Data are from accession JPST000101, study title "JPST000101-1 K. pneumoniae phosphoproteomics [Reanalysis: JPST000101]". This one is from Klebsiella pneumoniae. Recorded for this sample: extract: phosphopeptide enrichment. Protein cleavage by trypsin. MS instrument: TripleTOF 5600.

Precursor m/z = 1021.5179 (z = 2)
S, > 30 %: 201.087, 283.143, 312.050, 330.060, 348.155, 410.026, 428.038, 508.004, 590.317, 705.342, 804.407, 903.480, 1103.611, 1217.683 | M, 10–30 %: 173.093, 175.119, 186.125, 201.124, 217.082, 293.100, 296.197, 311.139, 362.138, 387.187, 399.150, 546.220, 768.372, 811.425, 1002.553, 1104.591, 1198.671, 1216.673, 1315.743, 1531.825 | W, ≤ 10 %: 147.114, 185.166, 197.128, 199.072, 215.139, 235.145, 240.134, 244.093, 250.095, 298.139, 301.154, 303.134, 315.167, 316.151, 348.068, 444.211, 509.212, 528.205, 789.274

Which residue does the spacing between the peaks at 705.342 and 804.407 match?
Gap 99.065: valine (V), residue mass 99.068.

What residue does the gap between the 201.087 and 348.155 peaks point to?
Between the peaks lies a gap of 147.068, matching phenylalanine (F), for which the residue mass is 147.068.

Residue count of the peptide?
18 residues.

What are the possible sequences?
AEFYSEVLTVVVDGKEEK
Assignment confidence: 0.99

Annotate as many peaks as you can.
147.11 is y(1) | 173.09 is a(2) | 186.13 is GK internal | 197.13 is LT-H2O internal | 199.07 is SE-H2O internal | 201.09 is b(2) | 201.12 is TV internal | 215.14 is LT internal | 217.08 is SE internal | 283.14 is FY-CO internal | 298.14 is SEV-H2O internal | 301.15 is DGK internal | 311.14 is FY internal | 315.17 is GKE internal | 316.15 is SEV internal | 348.16 is b(3) | 387.19 is y(3)-H2O | 444.21 is GKEE internal | 590.32 is y(5) | 705.34 is y(6) | 804.41 is y(7) | 903.48 is y(8) | 1002.55 is y(9) | 1103.61 is y(10) | 1198.67 is y(11)-H2O | 1216.67 is y(11) | 1217.68 is y(11) isotope | 1315.74 is y(12) | 1531.83 is y(14)